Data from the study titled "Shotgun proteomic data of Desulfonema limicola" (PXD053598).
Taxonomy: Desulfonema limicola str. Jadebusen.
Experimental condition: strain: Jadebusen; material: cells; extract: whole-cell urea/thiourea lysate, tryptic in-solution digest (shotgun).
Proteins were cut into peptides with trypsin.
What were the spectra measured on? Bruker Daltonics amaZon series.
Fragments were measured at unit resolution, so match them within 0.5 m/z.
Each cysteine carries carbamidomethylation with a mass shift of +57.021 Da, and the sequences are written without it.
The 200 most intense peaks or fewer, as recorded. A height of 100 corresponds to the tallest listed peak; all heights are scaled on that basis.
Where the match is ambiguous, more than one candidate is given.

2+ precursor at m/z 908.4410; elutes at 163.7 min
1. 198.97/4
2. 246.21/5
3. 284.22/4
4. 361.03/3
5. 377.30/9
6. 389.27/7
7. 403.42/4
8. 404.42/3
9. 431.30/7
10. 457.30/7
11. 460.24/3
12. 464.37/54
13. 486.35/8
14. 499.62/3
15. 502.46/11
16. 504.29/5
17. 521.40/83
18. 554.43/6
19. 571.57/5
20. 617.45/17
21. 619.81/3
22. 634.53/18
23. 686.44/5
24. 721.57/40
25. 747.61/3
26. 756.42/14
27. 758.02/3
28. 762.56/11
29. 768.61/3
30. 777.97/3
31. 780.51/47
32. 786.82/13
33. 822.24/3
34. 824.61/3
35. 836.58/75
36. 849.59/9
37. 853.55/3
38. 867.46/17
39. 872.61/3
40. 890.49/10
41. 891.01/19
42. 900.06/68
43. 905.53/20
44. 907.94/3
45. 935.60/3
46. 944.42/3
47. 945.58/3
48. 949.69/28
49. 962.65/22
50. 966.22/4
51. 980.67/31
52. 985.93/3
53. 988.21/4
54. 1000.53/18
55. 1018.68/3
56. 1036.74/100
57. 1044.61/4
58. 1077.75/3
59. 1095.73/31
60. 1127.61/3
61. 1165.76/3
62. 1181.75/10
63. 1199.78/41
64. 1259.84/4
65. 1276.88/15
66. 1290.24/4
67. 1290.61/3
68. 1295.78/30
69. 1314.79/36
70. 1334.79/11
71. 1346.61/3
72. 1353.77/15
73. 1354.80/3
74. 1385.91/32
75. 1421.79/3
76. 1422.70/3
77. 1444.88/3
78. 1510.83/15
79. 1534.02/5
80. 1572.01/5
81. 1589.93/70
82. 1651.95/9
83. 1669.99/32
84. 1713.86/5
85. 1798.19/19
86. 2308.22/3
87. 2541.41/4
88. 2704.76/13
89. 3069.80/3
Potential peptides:
  IIGFADYSIDSIGSMVK | high, 99%
Explained intensity: 71%; Measured neutral mass: 1814.867 Da; Residues whose order the peaks leave open: none
Identified fragments: 246.21 (y(2)); 284.22 (b(3)); 377.30 (y(3)); 403.42 (a(4)); 431.30 (b(4)); 464.37 (y(4)); 502.46 (b(5)); 521.40 (y(5)); 617.45 (b(6)); 634.53 (y(6)); 721.57 (y(7)); 758.02 (y(14)-H2O(2+)); 762.56 (b(7)-H2O); 780.51 (b(7)); 786.82 (y(15)-H2O(2+)); 836.58 (y(8)); 849.59 (b(8)-H2O); 867.46 (b(8)); 949.69 (y(9)); 962.65 (b(9)-H2O); 980.67 (b(9)); 1018.68 (y(10)-H2O); 1036.74 (y(10)); 1077.75 (b(10)-H2O); 1095.73 (b(10)); 1165.76 (b(11)-NH3); 1181.75 (y(11)-H2O); 1199.78 (y(11)); 1295.78 (b(12)); 1314.79 (y(12)); 1334.79 (b(13)-H2O); 1385.91 (y(13)); 1421.79 (b(14)-H2O); 1572.01 (y(15)-H2O); 1589.93 (y(15)); 1651.95 (b(16)-H2O); 1669.99 (b(16))